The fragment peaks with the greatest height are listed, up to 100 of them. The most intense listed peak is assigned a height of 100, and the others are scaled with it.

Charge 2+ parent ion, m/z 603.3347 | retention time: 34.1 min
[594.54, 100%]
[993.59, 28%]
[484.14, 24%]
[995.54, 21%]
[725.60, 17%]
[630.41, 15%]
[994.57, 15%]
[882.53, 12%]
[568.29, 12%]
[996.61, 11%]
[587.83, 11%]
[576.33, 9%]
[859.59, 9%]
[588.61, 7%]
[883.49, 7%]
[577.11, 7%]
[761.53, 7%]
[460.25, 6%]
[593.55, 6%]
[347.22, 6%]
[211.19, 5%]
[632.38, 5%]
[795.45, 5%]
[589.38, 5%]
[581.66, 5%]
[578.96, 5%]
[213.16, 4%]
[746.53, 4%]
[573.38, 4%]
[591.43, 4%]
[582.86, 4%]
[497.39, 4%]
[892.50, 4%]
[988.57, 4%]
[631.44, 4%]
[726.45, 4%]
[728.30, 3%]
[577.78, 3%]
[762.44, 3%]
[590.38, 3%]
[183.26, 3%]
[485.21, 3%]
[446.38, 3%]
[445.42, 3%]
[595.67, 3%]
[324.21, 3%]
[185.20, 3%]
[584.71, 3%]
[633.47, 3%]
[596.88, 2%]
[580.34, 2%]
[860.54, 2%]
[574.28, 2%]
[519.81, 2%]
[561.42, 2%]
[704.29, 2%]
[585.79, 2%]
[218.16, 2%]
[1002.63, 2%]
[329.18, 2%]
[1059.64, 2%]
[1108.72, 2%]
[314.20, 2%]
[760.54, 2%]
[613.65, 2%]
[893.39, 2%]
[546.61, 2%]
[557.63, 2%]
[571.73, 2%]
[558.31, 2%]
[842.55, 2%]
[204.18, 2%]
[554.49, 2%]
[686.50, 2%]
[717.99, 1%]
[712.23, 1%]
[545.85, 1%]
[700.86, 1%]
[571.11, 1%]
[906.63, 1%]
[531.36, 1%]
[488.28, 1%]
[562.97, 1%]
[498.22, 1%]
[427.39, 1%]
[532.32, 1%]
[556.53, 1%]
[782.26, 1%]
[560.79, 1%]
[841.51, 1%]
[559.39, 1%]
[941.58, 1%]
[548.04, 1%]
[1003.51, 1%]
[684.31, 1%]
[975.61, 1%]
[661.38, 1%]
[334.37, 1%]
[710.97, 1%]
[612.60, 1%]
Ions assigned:
m/z 218.16: y2
m/z 347.22: y3
m/z 460.25: y4
m/z 573.38: y5
m/z 630.41: y6
m/z 761.53: y7
m/z 892.50: y8
m/z 993.59: y9
m/z 497.39: y9++
m/z 213.16: b2
m/z 445.42: b4
m/z 576.33: b5
m/z 746.53: b7
m/z 859.59: b8
m/z 988.57: b9
m/z 329.18: y3-H2O
m/z 185.20: a2
m/z 594.54: prec-H2O++
m/z 631.44: y6 isotope
m/z 762.44: y7 isotope
m/z 860.54: b8 isotope
m/z 893.39: y8 isotope
m/z 994.57: y9 isotope
Best match: VLTMMGILEAK (confident)
Formula: C53H96N12O15S2
Calculated mass: 1204.6560 Da
Precursor mass error: -0.9 ppm
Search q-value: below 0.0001
From protein: Transcriptional regulator (B2M23_15655, A0AAC9QWH3)
Protein's organism: Eubacterium limosum
Precursor neutral mass: 1204.655 Da

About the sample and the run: Derived from Eubacterium limosum. Experimental condition: strain: ATCC 8486; material: cells; medium: defined medium with 50 mM proline betaine; treatment: growth substrate proline betaine. The sample was digested using trypsin. Recorded on Orbitrap Fusion. Expect fragment mass errors of up to 0.5 m/z.